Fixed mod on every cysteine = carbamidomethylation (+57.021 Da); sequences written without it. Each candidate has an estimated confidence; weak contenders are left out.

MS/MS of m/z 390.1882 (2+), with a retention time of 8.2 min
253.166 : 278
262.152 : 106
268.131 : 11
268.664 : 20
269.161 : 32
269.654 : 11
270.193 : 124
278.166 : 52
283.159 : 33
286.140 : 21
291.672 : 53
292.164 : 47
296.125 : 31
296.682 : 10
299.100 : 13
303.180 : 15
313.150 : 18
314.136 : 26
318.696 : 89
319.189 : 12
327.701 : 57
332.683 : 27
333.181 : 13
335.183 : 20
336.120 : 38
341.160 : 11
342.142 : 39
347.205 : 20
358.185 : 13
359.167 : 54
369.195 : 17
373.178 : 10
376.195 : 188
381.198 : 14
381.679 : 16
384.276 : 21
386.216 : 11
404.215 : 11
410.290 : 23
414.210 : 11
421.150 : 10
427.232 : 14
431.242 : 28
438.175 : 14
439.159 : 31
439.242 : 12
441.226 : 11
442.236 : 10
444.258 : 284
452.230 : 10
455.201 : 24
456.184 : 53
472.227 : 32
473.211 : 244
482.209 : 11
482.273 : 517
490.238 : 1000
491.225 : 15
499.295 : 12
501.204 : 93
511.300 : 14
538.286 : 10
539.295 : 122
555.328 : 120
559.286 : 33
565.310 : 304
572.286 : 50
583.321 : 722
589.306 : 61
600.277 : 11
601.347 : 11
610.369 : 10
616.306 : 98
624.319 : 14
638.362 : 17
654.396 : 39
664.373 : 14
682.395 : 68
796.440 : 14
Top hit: YGDPATR (strong, 90%)
Modifications: none; Monoisotopic mass: 778.3610 Da; Error: +1.1 ppm; Matched intensity: 9%; Bonds covered: 4 of 6; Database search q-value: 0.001; Residues whose order the peaks leave open: A5-R7
Labelled peaks:
336.120	b(3)
347.205	y(3)
381.679	p-NH3++
427.232	y(4)-NH3
444.258	y(4)
559.286	y(5)
616.306	y(6)

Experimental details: The sample is from Myxococcus xanthus. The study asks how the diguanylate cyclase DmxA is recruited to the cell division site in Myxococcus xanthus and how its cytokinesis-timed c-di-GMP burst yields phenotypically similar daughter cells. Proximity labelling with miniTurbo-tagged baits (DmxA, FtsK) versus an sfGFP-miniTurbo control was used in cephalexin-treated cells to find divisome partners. Conditions of this sample: material: cells; treatment: biotin 100 µM and cephalexin 35 µg/ml; time: 4 h; medium: 1% CTT liquid medium; extract: streptavidin enrichment of biotinylated proteins, on-bead tryptic digest. Proteolytic enzyme: trypsin. For these measurements the instrument was Orbitrap Exploris 480 and fragmentation was done by HCD.